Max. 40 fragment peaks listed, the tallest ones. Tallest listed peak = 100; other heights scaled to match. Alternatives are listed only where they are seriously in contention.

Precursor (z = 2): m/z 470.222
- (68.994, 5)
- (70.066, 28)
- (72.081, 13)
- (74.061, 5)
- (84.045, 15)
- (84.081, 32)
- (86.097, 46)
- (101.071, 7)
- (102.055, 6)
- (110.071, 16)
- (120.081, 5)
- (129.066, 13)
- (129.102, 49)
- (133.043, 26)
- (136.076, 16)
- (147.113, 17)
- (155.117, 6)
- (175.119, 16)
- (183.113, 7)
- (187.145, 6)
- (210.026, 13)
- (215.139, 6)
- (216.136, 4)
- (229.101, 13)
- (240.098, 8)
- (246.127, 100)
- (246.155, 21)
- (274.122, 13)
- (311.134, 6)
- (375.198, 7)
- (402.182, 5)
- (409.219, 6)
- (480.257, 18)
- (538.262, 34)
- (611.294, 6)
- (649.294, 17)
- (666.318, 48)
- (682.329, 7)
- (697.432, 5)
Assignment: C[+57.0215]LQYEAR
Certainty: fairly confident, 95%
Modified residues: carbamidomethylation on C1
Molecular formula: C39H62N12O13S
Theoretical neutral mass: 938.4280 Da
Matched intensity: 56%
Bond coverage: 5 of 6
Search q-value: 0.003
Neutral mass: 938.429 Da
Order not fixed by the main ion series: C1-L2
Marked peaks:
175.119: y1 +R
246.155: y2 +A
375.198: y3 +E
538.262: y4 +Y
666.318: y5 +Q
274.122: b2 +C[+57.0215]L
402.182: b3 +Q
649.294: y5-17
133.043: a1
246.127: a2
84.045: immonium E-18
86.097: immonium L/I
101.071: immonium Q
102.055: immonium E
136.076: immonium Y

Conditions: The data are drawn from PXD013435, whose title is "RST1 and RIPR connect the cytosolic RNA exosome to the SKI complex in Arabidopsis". This one is from Arabidopsis thaliana. The sample: strain: Col-0; material: flower buds. Peptides were produced with trypsin as the protease. The instrument was Q Exactive.